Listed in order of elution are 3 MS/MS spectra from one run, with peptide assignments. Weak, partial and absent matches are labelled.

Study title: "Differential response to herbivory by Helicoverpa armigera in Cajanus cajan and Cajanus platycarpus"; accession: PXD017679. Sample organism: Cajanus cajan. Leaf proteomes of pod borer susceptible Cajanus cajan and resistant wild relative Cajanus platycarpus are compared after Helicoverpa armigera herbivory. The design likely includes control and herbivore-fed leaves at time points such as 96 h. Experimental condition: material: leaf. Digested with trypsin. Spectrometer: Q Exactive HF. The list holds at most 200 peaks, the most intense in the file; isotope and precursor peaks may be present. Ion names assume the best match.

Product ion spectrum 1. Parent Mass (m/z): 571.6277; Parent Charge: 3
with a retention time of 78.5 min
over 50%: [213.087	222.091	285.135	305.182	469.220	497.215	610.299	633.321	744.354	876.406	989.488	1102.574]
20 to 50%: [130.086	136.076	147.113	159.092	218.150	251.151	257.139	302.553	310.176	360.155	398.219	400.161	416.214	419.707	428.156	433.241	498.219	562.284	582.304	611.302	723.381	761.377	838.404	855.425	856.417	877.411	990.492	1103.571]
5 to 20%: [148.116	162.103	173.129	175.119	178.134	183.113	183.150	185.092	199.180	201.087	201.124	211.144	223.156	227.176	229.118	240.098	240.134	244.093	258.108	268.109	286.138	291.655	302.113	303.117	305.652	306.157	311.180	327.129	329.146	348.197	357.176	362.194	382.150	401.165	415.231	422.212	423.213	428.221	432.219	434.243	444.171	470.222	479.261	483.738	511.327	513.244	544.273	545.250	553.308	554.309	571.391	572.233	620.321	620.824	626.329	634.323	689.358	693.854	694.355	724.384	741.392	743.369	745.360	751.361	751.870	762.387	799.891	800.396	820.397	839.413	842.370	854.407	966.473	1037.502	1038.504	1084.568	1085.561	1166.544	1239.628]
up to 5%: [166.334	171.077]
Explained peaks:
y1-NH3+: 130.09
y1+: 147.11
y1+ isotope: 148.12
a2+: 183.15
int. PD-CO: 185.09
int. LL-CO: 199.18
int. AE: 201.09
y2-NH3+: 201.12
b2+: 211.14
int. PD: 213.09
y2+: 218.15
int. HL-CO: 223.16
int. LL: 227.18
int. LD: 229.12
int. EQ-H2O: 240.10
int. DQ: 244.09
int. HL: 251.15
int. FH-CO: 257.14
int. EQ: 258.11
int. FH: 285.14
int. FH isotope: 286.14
y3+: 305.18
b5++: 305.65
b5++ isotope: 306.16
int. QAE: 329.15
int. LDQ: 357.18
int. PDF: 360.16
b6++: 362.19
int. FHL: 398.22
int. DFH: 400.16
int. DFH isotope: 401.17
y4-H2O+: 415.23
y4-NH3+: 416.21
y4+: 433.24
y4+ isotope: 434.24
int. DQAE: 444.17
int. HLLD: 479.26
int. PDFH: 497.22
int. PDFH isotope: 498.22
int. DFHL: 513.24
y5-H2O+: 544.27
y5+: 562.28
a5+: 582.30
b5+: 610.30
b5+ isotope: 611.30
y11++: 620.32
y11++ isotope: 620.82
y6+: 633.32
y6+ isotope: 634.32
y12++: 693.85
y12++ isotope: 694.36
b6+: 723.38
b6+ isotope: 724.38
y7-H2O+: 743.37
y7-NH3+: 744.35
y7-NH3+ isotope: 745.36
y13++: 751.36
y7+: 761.38
y7+ isotope: 762.39
y14++: 799.89
y14++ isotope: 800.40
y8+: 876.41
y8+ isotope: 877.41
y9+: 989.49
y9+ isotope: 990.49
y10-H2O+: 1084.57
y10+: 1102.57
y10+ isotope: 1103.57
y11+: 1239.63
Peptide: IPDFHLLDQAEQSAK isolated at M+1, 0.99
Source protein: Ribonuclease (KK1_015148, A0A151SY48) | Species: Cajanus cajan | Order taken from the database: none

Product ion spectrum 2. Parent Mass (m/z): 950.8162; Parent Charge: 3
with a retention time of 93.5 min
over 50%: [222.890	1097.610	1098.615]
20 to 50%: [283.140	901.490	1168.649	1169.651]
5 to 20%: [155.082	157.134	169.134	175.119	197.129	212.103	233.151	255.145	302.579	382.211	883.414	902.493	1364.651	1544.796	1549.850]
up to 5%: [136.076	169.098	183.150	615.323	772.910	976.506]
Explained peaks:
b2+: 155.08
int. AP: 169.10
int. PV-CO: 169.13
y1+: 175.12
int. PV: 197.13
int. PGG: 212.10
int. APGG: 283.14
int. PGGAV: 382.21
b10+: 883.41
y7+: 901.49
y7+ isotope: 902.49
y9+: 1097.61
y9+ isotope: 1098.62
y10+: 1168.65
y10+ isotope: 1169.65
y15+: 1549.85
Peptide: GPTADGDLGVC(+57.02)VSAPGGAVAPVPTWTLQR isolated at M+1, 0.90
Source protein: Tripeptidyl-peptidase 2 (KK1_016535, A0A151T4Q0) | Species: Cajanus cajan | Order taken from the database: G1-P2, T3-V10, C11-A14, P15-V19, P21-V22, P23-Q28

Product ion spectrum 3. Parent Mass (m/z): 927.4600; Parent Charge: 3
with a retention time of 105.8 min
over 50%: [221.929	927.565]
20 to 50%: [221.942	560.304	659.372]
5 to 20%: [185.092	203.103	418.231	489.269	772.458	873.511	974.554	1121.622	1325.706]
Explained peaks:
int. SP: 185.09
int. TT: 203.10
y4+: 418.23
y5+: 489.27
y6+: 560.30
y7+: 659.37
y8+: 772.46
y9+: 873.51
y10+: 974.55
y11+: 1121.62
y13+: 1325.71
Peptide: LEPDGN(+0.98)GISSPSVNSGFFTTLVAAGDVK, 0.75; alternatively LEPDGNGISSPSVN(+0.98)SGFFTTLVAAGDVK, 0.10
Source protein: Inactive purple acid phosphatase 29 (KK1_038952, A0A151RB47) | Species: Cajanus cajan